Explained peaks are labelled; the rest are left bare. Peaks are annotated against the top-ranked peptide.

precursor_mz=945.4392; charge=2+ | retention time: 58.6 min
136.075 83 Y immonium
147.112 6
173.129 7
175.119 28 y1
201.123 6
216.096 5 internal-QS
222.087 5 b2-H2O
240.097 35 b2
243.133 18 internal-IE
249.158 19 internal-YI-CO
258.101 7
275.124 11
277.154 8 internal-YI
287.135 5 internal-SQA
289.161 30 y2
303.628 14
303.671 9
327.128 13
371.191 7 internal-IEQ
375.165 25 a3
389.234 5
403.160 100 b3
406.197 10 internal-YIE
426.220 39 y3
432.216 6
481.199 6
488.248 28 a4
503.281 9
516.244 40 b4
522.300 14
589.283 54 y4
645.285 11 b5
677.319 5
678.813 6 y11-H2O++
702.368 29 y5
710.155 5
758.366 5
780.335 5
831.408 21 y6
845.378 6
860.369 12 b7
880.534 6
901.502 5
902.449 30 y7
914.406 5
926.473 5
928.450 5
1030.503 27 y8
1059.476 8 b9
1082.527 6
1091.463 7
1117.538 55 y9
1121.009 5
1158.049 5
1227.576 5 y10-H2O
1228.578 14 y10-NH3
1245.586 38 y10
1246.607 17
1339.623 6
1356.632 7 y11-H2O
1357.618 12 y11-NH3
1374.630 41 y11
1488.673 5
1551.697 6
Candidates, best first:
- [-17.0265]-QQYIEQSQAEIYHNR	99%
Cleavages seen: 13 of 14
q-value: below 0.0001
Taxon: Homo sapiens
Residues whose order the peaks leave open: Q1-Q2

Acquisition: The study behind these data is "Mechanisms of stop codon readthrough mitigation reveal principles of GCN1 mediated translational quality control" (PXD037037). Species listed for the study: Caenorhabditis elegans and Homo sapiens. The sample was digested using trypsin. Measured on Q Exactive HF (HCD).